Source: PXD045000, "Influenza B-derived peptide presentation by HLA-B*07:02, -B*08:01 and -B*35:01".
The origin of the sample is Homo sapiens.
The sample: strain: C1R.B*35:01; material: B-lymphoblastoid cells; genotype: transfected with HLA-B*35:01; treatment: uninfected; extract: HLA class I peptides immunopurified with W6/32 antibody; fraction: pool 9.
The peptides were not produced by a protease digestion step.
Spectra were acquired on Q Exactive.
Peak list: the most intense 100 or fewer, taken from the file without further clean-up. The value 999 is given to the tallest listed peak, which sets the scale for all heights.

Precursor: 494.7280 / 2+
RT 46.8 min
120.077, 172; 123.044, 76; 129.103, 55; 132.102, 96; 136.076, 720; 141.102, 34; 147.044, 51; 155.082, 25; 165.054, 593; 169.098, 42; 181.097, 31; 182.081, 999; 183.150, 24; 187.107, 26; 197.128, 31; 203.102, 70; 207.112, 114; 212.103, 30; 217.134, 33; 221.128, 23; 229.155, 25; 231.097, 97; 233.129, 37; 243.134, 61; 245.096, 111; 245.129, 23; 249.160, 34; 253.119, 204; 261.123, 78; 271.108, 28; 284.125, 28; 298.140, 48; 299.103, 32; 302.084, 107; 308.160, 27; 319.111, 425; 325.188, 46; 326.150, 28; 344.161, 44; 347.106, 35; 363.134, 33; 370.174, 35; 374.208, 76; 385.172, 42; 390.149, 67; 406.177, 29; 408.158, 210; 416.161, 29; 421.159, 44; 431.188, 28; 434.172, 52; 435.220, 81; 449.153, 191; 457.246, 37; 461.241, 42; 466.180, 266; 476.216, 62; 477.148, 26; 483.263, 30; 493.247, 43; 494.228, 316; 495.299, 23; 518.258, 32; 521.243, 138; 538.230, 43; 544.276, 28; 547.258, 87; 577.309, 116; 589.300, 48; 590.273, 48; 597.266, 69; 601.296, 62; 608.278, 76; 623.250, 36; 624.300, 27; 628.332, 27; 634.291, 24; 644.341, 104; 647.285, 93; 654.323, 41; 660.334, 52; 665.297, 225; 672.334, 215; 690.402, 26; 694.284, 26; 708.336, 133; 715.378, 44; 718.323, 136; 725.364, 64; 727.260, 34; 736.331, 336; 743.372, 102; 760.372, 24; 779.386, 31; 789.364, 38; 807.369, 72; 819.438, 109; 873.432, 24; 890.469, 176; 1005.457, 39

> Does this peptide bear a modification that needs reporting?
Yes. Present: oxidation on M1.

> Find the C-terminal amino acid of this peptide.
Y (tyrosine).

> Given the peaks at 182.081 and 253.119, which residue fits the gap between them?
The peaks are 71.038 apart, matching alanine (A) with residue mass 71.037.

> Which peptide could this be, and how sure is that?
M[Oxidation]PYLSGAAY, probability 0.99

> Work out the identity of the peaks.
136.076 (Imm-Y) | 181.097 (b2-CH4SO) | 182.081 (y1) | 245.096 (b2) | 253.119 (y2) | 344.161 (b3-CH4SO) | 374.208 (internal-PYL) | 390.149 (b3-H2O) | 408.158 (b3) | 457.246 (b4-CH4SO) | 461.241 (internal-PYLS) | 493.247 (a4) | 518.258 (internal-PYLSG) | 521.243 (b4) | 544.276 (b5-CH4SO) | 589.300 (internal-PYLSGA) | 601.296 (b6-CH4SO) | 608.278 (b5) | 647.285 (b6-H2O) | 665.297 (b6) | 672.334 (b7-CH4SO) | 708.336 (a7) | 718.323 (b7-H2O) | 736.331 (b7) | 743.372 (b8-CH4SO) | 789.364 (b8-H2O) | 807.369 (b8)

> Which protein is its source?
Interleukin-12 receptor subunit beta-1 (IL12RB1, P42701), residues 306 to 314.

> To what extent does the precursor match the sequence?
Error +4.3 ppm vs. calculated m/z 494.7259.

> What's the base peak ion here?
Ion: y1. m/z: 182.081. Corresponds to the last residue (Y), charge 1+.

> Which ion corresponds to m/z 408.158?
The signal at m/z 408.158 corresponds to b3, namely the first 3 residues (MPY), charge 1+.